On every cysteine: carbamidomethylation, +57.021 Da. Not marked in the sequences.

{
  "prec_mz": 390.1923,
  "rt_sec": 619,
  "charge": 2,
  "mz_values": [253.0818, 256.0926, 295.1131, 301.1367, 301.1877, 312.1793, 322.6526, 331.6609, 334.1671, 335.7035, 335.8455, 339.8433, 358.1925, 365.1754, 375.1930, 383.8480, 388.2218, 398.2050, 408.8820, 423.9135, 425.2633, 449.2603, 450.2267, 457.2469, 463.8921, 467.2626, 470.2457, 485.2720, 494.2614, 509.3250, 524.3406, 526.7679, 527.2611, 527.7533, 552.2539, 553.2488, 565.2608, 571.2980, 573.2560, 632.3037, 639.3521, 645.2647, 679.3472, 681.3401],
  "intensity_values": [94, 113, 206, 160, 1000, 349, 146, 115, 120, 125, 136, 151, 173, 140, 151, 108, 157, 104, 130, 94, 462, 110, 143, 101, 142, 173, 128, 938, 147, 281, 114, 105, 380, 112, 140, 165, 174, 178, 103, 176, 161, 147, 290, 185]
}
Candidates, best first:
1. FM[Oxidation]PSPGK, very high
PTMs: oxidation on M2
Chemical formula: C35H54N8O10S
Calculated monoisotopic mass: 778.3684 Da
Precursor mass error: +2.2 ppm
Explained intensity: 32%
Bond coverage: 4 of 6
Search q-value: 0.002
Taxon: Myxococcus xanthus
Cleavage: one end was not made by the enzyme
Residues the ladder does not order: P5-K7
Fragment annotation:
m/z 301.19: y3
m/z 388.22: y4
m/z 485.27: y5
m/z 632.30: y6
m/z 295.11: b2
m/z 467.26: y5-H2O
m/z 358.19: prec-CH4SO^2+

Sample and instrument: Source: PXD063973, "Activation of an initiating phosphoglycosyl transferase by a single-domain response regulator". Source organism: Myxococcus xanthus DK 1622. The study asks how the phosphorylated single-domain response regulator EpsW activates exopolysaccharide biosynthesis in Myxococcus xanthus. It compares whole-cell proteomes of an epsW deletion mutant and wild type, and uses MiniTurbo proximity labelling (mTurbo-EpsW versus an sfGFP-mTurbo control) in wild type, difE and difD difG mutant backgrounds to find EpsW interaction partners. Experimental condition: strain: DK1622 background; material: cells. The protein sample was treated with trypsin for digestion. Instrument: Orbitrap Exploris 480; fragmentation: HCD.